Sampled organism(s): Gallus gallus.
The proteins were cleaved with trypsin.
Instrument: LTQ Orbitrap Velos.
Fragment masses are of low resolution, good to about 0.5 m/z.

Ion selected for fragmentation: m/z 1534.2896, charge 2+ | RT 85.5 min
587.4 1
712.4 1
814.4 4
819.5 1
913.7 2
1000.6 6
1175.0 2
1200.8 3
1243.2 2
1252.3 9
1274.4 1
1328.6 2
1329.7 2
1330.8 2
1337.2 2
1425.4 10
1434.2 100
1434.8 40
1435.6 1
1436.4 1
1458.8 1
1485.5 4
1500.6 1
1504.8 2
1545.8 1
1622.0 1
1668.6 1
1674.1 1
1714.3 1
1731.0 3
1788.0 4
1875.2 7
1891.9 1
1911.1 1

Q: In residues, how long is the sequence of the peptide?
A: 30 residues.

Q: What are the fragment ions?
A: 913.7 is y8, 1000.6 is y9, 1200.8 is y11, 1329.7 is y12, 1458.8 is y13, 1731.0 is y16, 1788.0 is y17, 1875.2 is y18, 1252.3 is y24(2+), 1337.2 is y26(2+), 1434.2 is y28(2+), 1243.2 is y24-H2O(2+), 1425.4 is y28-H2O(2+), 1330.8 is y12 isotope

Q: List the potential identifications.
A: {"TVPPAVPGITFLSGGQSEEEASVNLNAINR": "very high, 99%"}

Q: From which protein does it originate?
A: Fructose-bisphosphate aldolase (ALDOA, A0A8V0X4F7), residues 88 to 117.

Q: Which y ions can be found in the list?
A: y8, y9, y11, y12, y13, y16, y17, y18, y24, y26 and y28.

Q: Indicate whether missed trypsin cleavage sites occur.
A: Zero missed sites.

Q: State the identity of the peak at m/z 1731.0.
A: The signal at m/z 1731.0 is annotated y16: the last 16 residues (GQSEEEASVNLNAINR), charge 1+.